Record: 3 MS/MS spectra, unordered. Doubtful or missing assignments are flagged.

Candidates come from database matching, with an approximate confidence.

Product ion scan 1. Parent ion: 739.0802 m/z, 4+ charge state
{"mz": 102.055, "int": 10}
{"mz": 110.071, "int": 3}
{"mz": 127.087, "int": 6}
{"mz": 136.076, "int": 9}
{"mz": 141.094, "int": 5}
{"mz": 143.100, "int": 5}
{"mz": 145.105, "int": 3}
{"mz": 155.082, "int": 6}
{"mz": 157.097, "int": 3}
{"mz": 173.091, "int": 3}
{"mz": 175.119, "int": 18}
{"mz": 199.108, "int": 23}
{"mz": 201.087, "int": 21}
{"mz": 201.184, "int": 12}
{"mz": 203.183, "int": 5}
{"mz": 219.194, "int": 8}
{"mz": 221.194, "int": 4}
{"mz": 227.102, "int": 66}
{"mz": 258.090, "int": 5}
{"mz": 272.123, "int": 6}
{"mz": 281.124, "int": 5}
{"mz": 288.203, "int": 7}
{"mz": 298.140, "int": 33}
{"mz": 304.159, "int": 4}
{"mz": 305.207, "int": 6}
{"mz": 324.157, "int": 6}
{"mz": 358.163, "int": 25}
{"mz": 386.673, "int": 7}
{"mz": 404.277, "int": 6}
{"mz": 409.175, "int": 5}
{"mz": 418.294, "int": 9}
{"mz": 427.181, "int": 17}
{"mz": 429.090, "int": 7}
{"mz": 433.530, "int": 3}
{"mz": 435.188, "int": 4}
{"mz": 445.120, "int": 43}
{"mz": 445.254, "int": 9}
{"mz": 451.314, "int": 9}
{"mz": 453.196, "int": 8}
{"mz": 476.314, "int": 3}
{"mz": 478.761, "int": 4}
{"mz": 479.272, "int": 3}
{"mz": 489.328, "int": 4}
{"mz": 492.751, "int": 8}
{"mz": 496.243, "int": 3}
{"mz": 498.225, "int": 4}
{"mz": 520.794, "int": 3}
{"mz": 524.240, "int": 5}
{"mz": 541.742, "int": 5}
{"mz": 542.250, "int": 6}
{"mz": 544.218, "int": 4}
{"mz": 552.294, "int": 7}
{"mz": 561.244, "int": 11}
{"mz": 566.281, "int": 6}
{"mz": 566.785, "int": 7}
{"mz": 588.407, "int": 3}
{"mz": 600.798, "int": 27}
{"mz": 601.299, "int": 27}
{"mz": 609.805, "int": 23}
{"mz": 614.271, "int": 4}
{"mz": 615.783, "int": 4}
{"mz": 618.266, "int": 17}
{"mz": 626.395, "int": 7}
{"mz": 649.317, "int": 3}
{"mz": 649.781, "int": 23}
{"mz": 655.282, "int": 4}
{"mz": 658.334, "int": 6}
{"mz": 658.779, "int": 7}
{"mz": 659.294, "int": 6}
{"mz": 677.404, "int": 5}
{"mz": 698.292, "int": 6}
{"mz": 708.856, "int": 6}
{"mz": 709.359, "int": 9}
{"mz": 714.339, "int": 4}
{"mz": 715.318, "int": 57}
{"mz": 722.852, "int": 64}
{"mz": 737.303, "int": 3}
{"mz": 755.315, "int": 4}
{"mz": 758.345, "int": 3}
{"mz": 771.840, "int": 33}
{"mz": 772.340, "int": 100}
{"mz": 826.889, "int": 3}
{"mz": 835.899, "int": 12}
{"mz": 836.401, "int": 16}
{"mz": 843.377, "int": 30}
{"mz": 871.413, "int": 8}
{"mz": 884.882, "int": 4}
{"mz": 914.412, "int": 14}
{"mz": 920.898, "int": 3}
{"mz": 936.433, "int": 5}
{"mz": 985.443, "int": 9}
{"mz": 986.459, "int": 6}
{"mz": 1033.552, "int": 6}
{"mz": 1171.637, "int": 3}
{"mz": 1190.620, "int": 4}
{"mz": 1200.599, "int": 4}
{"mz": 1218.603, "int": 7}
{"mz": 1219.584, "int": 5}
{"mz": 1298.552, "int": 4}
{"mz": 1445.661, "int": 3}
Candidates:
  [+304.2054]-RFS[+79.9663]FC[+57.0215]FSPEPEAEAAAGPGPC[+57.0215]ER	good, 95%
Ions assigned:
175.119 → y1
304.159 → y2
561.244 → y4
281.124 → y4++
618.266 → y5
715.318 → y6
358.163 → y6++
772.340 → y7
386.673 → y7++
843.377 → y8
914.412 → y9
985.443 → y10
541.742 → b5++
771.840 → b9++
884.882 → b11++
544.218 → y4-NH3
272.123 → y4-H2O++
698.292 → y6-NH3
755.315 → y7-NH3
677.404 → b3-H3PO4
492.751 → b5-H3PO4++
1218.603 → b7-H3PO4
609.805 → b7-H3PO4++
649.781 → b7-H2O++
658.334 → b8-H3PO4++
722.852 → b9-H3PO4++
835.899 → b11-H3PO4++
871.413 → b12-H3PO4++
127.087 → internal GP-CO
155.082 → internal GP
173.091 → internal EA-CO
199.108 → internal PE-CO
201.087 → internal EA
227.102 → internal PE
258.090 → internal PC[+57.0215]
298.140 → internal PEA
324.157 → internal PEP
427.181 → internal EPEA
453.196 → internal PEPE
498.225 → internal PEAEA
524.240 → internal PEPEA
102.055 → immonium E
305.207 → cleaved tag
542.250 → b5++ iso1
836.401 → b11-H3PO4++ iso1
986.459 → y10 iso1

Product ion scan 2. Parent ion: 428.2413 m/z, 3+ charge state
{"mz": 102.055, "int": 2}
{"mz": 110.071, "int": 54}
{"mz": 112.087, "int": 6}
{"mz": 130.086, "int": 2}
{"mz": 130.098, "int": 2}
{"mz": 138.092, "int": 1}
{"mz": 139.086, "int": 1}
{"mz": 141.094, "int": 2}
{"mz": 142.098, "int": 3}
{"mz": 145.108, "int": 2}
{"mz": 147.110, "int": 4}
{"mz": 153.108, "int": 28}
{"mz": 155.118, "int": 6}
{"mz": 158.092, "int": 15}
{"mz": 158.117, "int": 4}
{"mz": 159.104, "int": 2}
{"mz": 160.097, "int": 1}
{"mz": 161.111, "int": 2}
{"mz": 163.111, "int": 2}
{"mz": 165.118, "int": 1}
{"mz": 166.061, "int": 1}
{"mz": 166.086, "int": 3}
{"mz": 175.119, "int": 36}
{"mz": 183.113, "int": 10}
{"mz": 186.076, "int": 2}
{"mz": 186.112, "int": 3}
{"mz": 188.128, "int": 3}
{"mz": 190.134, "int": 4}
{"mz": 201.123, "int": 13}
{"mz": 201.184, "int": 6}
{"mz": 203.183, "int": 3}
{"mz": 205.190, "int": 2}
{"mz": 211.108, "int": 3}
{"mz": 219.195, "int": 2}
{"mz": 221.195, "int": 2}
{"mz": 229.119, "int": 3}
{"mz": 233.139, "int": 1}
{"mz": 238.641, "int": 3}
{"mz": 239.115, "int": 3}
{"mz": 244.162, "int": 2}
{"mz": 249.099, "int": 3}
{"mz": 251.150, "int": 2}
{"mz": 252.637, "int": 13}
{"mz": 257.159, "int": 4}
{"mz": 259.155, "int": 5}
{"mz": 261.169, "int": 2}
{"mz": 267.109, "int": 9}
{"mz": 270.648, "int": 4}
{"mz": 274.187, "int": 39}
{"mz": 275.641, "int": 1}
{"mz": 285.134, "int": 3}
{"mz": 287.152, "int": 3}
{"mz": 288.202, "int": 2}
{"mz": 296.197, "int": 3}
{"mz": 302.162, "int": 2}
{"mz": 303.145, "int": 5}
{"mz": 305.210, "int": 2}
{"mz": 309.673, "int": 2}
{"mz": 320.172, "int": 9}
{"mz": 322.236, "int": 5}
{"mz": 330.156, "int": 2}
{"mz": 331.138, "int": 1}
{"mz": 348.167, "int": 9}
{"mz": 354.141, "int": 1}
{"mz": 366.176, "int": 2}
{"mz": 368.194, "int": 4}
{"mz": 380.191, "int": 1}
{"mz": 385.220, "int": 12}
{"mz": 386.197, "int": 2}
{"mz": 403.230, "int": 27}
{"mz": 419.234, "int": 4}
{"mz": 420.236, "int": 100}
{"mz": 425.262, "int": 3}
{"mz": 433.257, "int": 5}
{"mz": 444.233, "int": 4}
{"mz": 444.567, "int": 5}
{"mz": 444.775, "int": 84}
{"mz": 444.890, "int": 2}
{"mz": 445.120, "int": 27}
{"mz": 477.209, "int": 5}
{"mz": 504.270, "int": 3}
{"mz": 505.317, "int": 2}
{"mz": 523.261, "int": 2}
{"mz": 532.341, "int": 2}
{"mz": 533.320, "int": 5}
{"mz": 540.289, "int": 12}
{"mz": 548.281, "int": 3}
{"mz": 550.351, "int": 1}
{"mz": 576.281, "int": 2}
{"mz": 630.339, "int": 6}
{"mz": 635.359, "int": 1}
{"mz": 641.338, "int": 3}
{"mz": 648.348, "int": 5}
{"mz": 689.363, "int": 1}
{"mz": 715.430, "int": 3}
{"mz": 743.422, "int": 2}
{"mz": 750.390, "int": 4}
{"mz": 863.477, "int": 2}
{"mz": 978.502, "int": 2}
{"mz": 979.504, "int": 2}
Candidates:
  [+304.2054]-DID[-18.0106]IHEVR	fair, 80%
  other	speculative, 20%
Ions assigned:
175.119 → y1
274.187 → y2
403.230 → y3
540.289 → y4
270.648 → y4++
750.390 → y6
863.477 → y7
420.236 → b1
533.320 → b2
630.339 → b3
743.422 → b4
158.092 → y1-NH3
257.159 → y2-NH3
385.220 → y3-H2O
523.261 → y4-NH3
635.359 → y5-H2O
715.430 → a4
183.113 → internal ID[-18.0106]-CO
201.123 → internal EV-CO
211.108 → internal ID[-18.0106]
229.119 → internal EV
239.115 → internal HE-CO
249.099 → internal HE-H2O
251.150 → internal IH
267.109 → internal HE
348.167 → internal D[-18.0106]IH
366.176 → internal HEV
380.191 → internal IHE
477.209 → internal D[-18.0106]IHE
102.055 → immonium E
110.071 → immonium H
112.087 → immonium R-NH3
305.210 → cleaved tag

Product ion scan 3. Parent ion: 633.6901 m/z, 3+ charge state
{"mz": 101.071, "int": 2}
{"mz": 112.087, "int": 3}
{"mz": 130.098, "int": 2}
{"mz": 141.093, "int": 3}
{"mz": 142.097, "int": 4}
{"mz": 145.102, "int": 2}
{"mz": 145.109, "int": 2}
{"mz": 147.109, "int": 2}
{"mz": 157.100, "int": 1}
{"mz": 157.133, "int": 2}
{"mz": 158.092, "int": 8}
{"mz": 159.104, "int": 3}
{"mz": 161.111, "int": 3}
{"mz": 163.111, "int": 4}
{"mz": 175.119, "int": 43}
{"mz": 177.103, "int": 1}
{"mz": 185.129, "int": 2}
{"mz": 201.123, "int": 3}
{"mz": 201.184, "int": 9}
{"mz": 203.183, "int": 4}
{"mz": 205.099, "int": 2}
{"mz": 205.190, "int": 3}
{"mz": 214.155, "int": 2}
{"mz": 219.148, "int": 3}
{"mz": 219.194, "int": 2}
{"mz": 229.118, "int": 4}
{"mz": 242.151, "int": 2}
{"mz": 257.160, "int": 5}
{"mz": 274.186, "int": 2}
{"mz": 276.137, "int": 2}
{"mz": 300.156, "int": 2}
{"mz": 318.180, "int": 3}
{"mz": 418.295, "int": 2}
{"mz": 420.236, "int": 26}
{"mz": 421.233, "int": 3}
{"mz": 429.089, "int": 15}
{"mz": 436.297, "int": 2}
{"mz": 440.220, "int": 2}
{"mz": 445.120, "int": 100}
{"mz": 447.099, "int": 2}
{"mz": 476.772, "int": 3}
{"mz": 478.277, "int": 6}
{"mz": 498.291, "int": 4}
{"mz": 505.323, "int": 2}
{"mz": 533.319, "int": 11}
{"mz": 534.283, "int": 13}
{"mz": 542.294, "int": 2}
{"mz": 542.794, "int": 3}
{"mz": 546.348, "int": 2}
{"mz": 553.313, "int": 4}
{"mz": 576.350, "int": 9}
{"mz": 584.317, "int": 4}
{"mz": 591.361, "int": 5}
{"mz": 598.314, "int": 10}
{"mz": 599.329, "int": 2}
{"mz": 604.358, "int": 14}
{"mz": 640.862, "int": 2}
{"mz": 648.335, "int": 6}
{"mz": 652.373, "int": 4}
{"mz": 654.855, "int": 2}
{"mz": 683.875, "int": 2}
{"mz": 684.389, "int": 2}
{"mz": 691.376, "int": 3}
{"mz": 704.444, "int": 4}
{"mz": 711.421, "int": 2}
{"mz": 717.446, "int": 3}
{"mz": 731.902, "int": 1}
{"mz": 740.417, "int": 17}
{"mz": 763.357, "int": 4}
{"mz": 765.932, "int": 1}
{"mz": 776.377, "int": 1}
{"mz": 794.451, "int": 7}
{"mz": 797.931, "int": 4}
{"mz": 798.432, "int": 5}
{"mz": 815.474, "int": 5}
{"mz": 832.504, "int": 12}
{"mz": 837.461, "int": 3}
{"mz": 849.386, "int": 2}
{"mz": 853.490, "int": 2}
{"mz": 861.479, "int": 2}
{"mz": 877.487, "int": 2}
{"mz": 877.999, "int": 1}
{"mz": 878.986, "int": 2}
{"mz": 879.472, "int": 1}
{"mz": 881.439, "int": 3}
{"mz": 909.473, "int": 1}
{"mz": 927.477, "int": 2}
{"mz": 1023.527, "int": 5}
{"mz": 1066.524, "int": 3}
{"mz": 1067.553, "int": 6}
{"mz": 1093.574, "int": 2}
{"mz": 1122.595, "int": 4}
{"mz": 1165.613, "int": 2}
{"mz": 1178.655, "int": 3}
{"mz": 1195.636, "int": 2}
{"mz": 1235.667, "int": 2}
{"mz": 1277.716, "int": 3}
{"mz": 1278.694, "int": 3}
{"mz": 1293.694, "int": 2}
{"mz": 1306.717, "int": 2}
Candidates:
  [+304.2054]-DLALVNDQLLGFVR with a sodium ion in place of a proton (+21.982 Da); the site is not settled	good, 90%
Ions assigned:
175.119 → y1
274.186 → y2
478.277 → y4
591.361 → y5
704.444 → y6
832.504 → y7
683.875 → y12++
740.417 → y13++
420.236 → b1
533.319 → b2
604.358 → b3
717.446 → b4
1067.553 → b7
1195.636 → b8
158.092 → y1-NH3
257.160 → y2-NH3
815.474 → y7-NH3
1066.524 → y9-NH3
1165.613 → y10-NH3
1277.716 → y11-H2O
1278.694 → y11-NH3
731.902 → y13-NH3++
505.323 → a2
318.180 → internal LGF
101.071 → immonium Q
112.087 → immonium R-NH3
421.233 → b1 iso1
684.389 → y12++ iso1

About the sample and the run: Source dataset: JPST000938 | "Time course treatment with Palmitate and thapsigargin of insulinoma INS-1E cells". Derived from Rattus rattus. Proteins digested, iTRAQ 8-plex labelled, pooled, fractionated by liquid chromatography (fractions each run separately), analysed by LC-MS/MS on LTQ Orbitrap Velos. Proteins were proteolysed with trypsin. Instrument: LTQ Orbitrap Velos; fragmentation: HCD.